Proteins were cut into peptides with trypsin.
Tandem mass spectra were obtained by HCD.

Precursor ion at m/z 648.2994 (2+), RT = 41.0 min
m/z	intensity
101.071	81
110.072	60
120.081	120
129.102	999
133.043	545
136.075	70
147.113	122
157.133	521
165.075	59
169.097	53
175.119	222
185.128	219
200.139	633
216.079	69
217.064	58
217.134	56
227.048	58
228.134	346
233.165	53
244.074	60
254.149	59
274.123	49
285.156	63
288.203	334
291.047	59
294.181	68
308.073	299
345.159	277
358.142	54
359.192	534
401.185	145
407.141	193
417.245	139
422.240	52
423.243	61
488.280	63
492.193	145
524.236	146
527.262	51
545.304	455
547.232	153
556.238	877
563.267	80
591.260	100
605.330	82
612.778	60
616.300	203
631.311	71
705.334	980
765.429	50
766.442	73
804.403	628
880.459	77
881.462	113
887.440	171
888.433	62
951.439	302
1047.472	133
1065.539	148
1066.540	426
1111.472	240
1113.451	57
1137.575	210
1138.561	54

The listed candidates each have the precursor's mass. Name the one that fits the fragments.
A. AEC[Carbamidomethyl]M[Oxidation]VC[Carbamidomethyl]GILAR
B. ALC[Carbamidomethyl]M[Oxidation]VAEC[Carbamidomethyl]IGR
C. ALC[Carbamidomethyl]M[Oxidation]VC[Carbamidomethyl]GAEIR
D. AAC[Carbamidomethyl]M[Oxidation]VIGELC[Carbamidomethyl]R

C
Per candidate, the matched b and y ions number 2 for A, 11 for B, 15 for C and 2 for D.

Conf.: 99%
What each peak is:
175.119 → y1
288.203 → y2
417.245 → y3
488.280 → y4
545.304 → y5
705.334 → y6
804.403 → y7
951.439 → y8
1111.472 → y9
556.238 → y9++
612.778 → y10++
185.128 → b2
345.159 → b3
492.193 → b4
591.260 → b5
887.440 → y8-CH4SO
1047.472 → y9-CH4SO
524.236 → y9-CH4SO++
547.232 → y9-H2O++
527.262 → b5-CH4SO
157.133 → a2
563.267 → a5
616.300 → p-CH4SO++
274.123 → int. LC[Carbamidomethyl]
308.073 → int. C[Carbamidomethyl]M[Oxidation]
407.141 → int. C[Carbamidomethyl]M[Oxidation]V
133.043 → C(cam) immonium